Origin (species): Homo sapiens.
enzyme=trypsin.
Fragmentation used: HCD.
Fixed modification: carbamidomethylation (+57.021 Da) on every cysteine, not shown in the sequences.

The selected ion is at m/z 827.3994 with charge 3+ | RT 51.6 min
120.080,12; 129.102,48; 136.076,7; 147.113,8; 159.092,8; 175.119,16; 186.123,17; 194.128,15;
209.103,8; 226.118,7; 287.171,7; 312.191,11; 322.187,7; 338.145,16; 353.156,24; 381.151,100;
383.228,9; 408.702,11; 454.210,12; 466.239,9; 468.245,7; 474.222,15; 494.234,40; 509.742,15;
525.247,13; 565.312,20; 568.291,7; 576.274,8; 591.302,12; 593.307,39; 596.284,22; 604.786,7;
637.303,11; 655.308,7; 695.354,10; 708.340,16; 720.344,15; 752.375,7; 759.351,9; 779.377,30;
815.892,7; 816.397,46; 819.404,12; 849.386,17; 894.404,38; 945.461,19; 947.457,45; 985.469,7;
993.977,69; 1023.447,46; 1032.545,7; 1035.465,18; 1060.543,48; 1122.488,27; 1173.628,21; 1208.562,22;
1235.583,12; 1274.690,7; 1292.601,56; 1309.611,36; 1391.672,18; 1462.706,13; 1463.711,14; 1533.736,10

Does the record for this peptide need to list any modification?
Yes. Reportable: carbamylation on the N-terminus.

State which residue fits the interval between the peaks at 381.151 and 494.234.
The spacing comes out at 113.083. That corresponds to leucine or isoleucine (L/I), residue mass 113.084.

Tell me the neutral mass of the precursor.
2479.176 Da, the result of (m/z minus 1.00728) times 3.

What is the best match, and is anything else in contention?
{"(+43.01)-EAHLPPGAMAAVGLSWEECKQR": "99%"}

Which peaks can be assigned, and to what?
{"y1": 175.119, "y4": 591.302, "y5": 720.344, "y6": 849.386, "y7": 1035.465, "y8": 1122.488, "y9": 1235.583, "y10": 1292.601, "y11": 1391.672, "y12": 1462.706, "y13": 1533.736, "y18 2+": 993.977, "b3": 381.151, "b4": 494.234, "b8": 816.397, "b8 2+": 408.702, "b9 2+": 474.222, "b10 2+": 509.742, "y18-NH3 2+": 985.469, "a3": 353.156, "a4": 466.239, "int. AH": 209.103, "int. PGA": 226.118, "int. AHL": 322.187, "int. PPGAM": 454.210, "int. PPGAMA": 525.247, "immonium W": 159.092, "y12 M+1": 1463.711}

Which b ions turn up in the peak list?
b3, b4, b8, b9 and b10.

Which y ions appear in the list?
y1, y4, y5, y6, y7, y8, y9, y10, y11, y12, y13 and y18.

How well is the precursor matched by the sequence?
Error in ppm: +1.1 (calculated m/z 827.3985).

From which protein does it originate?
Fatty acid synthase (FASN, P49327), residues 612 to 633.